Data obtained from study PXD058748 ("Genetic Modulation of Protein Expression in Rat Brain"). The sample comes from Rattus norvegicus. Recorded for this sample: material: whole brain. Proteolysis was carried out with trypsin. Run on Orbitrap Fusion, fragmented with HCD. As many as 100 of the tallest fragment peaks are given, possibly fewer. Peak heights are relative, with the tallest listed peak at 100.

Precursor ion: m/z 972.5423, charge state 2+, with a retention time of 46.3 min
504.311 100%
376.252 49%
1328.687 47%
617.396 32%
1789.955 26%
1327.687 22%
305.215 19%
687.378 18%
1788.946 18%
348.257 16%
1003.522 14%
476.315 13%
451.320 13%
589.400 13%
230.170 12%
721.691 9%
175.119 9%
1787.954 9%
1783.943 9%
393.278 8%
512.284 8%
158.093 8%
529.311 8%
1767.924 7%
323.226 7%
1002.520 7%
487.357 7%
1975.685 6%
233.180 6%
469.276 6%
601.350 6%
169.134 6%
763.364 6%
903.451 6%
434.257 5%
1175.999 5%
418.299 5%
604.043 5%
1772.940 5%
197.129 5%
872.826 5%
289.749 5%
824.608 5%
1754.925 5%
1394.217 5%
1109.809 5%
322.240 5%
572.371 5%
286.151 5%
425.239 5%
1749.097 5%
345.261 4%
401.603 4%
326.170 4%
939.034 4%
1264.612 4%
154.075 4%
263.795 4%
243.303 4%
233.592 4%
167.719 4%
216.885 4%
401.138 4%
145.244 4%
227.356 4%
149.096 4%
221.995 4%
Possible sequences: {"[+304.2071]-AQIPVEVSESAPVGTR": "secure, 99%"}
Mods: a TMTpro tag on the N-terminus | Monoisotopic mass: 1943.0648 Da | Bond coverage: 8 of 15 | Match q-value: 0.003 | Source protein: Protocadherin-8 (Pcdh8, D3ZE55) | Measured neutral mass: 1943.070 Da
Peak identities: 504.311 b2; 376.252 b1; 617.396 b3; 1327.687 y13; 305.215 cleaved tag; 687.378 y7; 348.257 a1; 476.315 a2; 589.400 a3; 175.119 y1; 512.284 y5-NH3; 158.093 y1-NH3; 529.311 y5; 1002.520 y10; 169.134 int PV-CO; 903.451 y9; 197.129 int PV; 425.239 int PVEV; 326.170 int PVE